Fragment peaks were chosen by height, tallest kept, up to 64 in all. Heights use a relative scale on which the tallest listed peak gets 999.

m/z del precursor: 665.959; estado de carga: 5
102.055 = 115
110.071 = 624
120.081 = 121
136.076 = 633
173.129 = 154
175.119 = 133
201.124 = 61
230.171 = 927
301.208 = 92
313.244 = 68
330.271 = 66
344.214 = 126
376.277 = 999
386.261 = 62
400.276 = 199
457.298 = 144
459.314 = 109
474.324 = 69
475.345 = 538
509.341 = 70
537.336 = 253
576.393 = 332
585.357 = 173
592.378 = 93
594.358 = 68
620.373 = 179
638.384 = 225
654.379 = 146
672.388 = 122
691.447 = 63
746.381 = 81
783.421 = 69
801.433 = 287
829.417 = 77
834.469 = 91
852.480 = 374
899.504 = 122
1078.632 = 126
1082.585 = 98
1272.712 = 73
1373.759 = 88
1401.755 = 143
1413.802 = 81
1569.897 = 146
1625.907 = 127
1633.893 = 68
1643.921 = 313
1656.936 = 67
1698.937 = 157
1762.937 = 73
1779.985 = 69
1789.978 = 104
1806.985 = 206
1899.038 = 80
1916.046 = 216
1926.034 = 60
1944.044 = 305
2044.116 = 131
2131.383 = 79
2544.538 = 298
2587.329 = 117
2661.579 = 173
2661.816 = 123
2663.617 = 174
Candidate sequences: {"[TMT6plex]-AVHTVDFTADK[TMT6plex]YHVVSGADDYTVK[TMT6plex]": "99%"}
Mods: a TMT 6/10/11-plex tag on the N-terminus, a TMT 6/10/11-plex tag on K11 and a TMT 6/10/11-plex tag on K24 | Elemental formula: C142[13C]12H236N33[15N]3O45 | Backbone bonds with an ion: 12 of 23 | From protein: U3 small nucleolar RNA-associated protein 15 homolog (UTP15, Q8TED0) | Protein positions: 124-147
Assigned peaks: immonium H at 110.071, immonium F at 120.081, immonium Y at 136.076, int. TV-CO at 173.129, int. TV at 201.124, tag ion at 230.171, b1 at 301.208, y1 at 376.277, b2 at 400.276, y2 at 475.345, a3 at 509.341, b3 at 537.336, y3 at 576.393, b4-H2O at 620.373, b4 at 638.384, b6-H2O at 834.469, b6 at 852.480, b8-H2O at 1082.585, b11-H2O at 1625.907, b11 at 1643.921, b12 at 1806.985, a13 at 1916.046, b13-H2O at 1926.034, b13 at 1944.044, b20 at 2587.329

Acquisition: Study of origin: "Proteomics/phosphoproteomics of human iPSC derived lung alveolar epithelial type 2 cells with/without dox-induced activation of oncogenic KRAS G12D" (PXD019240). Source organism: Homo sapiens. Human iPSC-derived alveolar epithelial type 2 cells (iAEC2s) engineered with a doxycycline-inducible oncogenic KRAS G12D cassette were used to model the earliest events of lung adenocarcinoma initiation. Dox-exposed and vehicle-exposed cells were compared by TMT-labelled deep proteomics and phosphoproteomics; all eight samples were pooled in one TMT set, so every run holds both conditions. Proteins were cut into peptides with trypsin. These spectra were measured on Q Exactive HF-X. Multiply charged fragments may be listed at their singly charged m/z, since the data were charge-deconvoluted.